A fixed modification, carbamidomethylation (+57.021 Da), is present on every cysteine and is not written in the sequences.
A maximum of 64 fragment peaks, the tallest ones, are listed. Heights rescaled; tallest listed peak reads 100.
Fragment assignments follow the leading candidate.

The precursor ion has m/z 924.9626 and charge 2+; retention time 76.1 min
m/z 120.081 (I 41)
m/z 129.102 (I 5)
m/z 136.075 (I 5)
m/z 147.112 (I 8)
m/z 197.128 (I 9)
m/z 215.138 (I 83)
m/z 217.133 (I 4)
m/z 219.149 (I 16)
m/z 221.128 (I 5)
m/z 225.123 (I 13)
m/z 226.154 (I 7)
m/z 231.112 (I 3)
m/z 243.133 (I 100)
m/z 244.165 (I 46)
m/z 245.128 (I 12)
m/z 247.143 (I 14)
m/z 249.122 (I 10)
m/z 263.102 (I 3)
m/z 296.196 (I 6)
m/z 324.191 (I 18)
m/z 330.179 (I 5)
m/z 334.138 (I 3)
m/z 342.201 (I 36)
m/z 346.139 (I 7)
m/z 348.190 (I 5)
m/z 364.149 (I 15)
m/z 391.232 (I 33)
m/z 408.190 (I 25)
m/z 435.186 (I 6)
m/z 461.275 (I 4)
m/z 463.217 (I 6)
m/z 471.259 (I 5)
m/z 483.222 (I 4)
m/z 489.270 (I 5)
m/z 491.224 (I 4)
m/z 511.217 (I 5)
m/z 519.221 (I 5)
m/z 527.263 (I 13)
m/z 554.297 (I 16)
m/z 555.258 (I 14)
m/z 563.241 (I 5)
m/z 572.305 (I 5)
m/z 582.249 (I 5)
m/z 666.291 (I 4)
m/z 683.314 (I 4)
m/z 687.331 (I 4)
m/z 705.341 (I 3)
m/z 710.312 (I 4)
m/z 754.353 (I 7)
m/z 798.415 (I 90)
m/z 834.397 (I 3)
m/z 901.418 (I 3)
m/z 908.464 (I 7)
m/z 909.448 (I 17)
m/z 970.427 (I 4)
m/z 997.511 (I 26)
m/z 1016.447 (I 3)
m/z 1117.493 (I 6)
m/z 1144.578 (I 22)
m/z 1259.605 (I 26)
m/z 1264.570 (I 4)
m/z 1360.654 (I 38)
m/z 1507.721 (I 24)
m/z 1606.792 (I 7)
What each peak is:
- 120.081: imm F
- 129.102: y1-18
- 136.075: imm Y
- 147.112: y1
- 215.138: a2
- 217.133: int PF-28
- 219.149: int VF-28
- 221.128: int FT-28
- 225.123: b2-18
- 226.154: y2-18
- 231.112: int FT-18
- 243.133: b2
- 244.165: y2
- 245.128: int PF
- 247.143: int VF
- 249.122: int FT
- 263.102: int DF
- 324.191: b3-18
- 330.179: int VFT-18
- 334.138: int DFA
- 342.201: b3
- 346.139: int FTD-18
- 348.190: int VFT
- 364.149: int FTD
- 391.232: y3
- 408.190: int PFY
- 435.186: int TDFA
- 461.275: a4
- 463.217: int VFTD
- 471.259: b4-18
- 489.270: b4
- 511.217: int FTDF
- 554.297: y4
- 555.258: int PFYF
- 572.305: b5-18
- 687.331: b6-18
- 705.341: b6
- 798.415: y6
- 834.397: b7-18
- 909.448: y7-17
- 997.511: y8
- 1144.578: y9
- 1259.605: y10
- 1360.654: y11
- 1507.721: y12
- 1606.792: y13
Assignment: EIVFTDFAQPFYFPK, firm
Chemical formula: C93H125N17O23 | Theoretical neutral mass: 1847.9134 Da | Share of listed intensity explained: 90% | Bond coverage: 11 of 14 | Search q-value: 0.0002 | Source protein: Uncharacterized protein LOC116307667 (LOC116307667, A0A6P8J2L5) | Location: 138-152

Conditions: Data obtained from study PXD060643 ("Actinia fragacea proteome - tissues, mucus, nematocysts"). organism=Actinia fragacea. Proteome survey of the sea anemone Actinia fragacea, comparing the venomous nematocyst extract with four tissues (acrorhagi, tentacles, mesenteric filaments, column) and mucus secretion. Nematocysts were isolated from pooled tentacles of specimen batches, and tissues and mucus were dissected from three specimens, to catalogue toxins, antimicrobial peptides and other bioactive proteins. SDT lysis with sonication (tissues homogenised), FASP with trypsin digestion, C18 desalting; nano-LC-MS/MS on PepMap C18 column, Q Exactive HF, positive mode, data-dependent top-15 acquisition. Experimental condition: material: nematocysts; extract: SDT buffer protein extract, trypsin digest. Proteolysis was carried out with trypsin. Instrument | Q Exactive HF.